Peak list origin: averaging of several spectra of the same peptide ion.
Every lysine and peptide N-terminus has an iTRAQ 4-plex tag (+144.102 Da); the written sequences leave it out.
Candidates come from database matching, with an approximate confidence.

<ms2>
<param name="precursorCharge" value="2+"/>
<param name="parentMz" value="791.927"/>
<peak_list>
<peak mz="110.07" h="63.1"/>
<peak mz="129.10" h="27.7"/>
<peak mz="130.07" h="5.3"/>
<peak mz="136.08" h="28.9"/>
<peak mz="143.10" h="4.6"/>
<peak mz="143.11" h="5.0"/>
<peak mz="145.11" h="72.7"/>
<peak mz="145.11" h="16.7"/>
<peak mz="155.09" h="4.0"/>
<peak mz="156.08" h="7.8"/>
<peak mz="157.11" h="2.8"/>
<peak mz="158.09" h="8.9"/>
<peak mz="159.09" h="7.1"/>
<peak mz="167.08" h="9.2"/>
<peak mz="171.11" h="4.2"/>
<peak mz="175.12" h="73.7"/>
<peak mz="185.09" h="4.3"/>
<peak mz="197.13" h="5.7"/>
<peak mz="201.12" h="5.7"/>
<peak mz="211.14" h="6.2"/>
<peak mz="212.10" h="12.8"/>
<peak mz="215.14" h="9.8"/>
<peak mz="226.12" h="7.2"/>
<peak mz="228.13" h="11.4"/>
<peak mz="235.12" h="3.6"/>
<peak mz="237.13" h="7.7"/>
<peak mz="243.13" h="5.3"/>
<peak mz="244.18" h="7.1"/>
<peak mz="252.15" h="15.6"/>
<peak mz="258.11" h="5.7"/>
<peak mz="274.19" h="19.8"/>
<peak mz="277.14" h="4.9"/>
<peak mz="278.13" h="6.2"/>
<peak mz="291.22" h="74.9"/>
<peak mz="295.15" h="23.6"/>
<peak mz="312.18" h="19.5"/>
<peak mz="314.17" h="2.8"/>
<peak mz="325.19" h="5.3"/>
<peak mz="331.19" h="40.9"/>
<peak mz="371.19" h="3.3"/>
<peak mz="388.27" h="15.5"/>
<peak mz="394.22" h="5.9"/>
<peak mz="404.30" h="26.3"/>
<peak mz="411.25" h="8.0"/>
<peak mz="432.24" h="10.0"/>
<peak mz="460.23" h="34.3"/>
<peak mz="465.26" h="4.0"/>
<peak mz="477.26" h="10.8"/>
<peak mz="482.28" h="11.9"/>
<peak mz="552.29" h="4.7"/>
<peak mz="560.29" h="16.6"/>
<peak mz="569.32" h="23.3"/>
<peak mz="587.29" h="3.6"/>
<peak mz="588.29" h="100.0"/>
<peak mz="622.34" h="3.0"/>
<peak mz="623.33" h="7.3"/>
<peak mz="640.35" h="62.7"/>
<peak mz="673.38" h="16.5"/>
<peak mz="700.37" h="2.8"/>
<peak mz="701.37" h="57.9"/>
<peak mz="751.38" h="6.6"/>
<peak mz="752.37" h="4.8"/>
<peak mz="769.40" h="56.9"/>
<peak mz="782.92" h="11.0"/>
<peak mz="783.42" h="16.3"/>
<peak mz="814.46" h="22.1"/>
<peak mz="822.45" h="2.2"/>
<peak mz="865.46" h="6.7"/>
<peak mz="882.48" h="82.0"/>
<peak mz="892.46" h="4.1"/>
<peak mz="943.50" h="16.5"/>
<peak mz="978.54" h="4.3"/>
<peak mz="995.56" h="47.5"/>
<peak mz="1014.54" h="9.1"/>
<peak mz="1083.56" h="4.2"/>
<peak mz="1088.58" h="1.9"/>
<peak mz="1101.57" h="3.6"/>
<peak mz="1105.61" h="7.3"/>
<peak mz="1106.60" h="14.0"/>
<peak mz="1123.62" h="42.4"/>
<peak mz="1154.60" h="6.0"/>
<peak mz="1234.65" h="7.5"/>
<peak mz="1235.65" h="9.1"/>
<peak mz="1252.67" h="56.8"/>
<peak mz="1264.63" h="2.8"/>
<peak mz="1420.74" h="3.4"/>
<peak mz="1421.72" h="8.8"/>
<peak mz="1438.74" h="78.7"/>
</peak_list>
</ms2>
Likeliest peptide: WEQLLEASAVHR
Reliability: 99%
PTMs: only the fixed ones | Formula: C68[13C]3H111N20[15N]O20 | Calculated monoisotopic mass: 1581.8385 Da | Explained intensity: 71% | Bonds covered: 11 of 11
Labelled peaks: 175.12 = y1, 312.18 = y2, 411.25 = y3, 482.28 = y4, 569.32 = y5, 640.35 = y6, 769.40 = y7, 882.48 = y8, 995.56 = y9, 1123.62 = y10, 1252.67 = y11, 331.19 = b1, 460.23 = b2, 588.29 = b3, 701.37 = b4, 814.46 = b5, 943.50 = b6, 1014.54 = b7, 1101.57 = b8, 157.11 = y1-18, 158.09 = y1-17, 295.15 = y2-17, 394.22 = y3-17, 465.26 = y4-17, 552.29 = y5-17, 622.34 = y6-18, 623.33 = y6-17, 751.38 = y7-18, 752.37 = y7-17, 865.46 = y8-17, 978.54 = y9-17, 1105.61 = y10-18, 1106.60 = y10-17, 1234.65 = y11-18, 1083.56 = b8-18, 1154.60 = b9-18, 432.24 = a2, 560.29 = a3, 673.38 = a4, 782.92 = prec-18(2+), 783.42 = prec-17(2+), 171.11 = int(AV), 215.14 = int(LE-28), 237.13 = int(VH), 243.13 = int(LE), 258.11 = int(EQ), 314.17 = int(LEA), 371.19 = int(EQL), 110.07 = H immonium, 159.09 = W immonium, 145.11 = tag ion, 1235.65 = y11-18 isotope

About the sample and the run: The sample was obtained from Plasmodium falciparum. Fragmentation was done with HCD.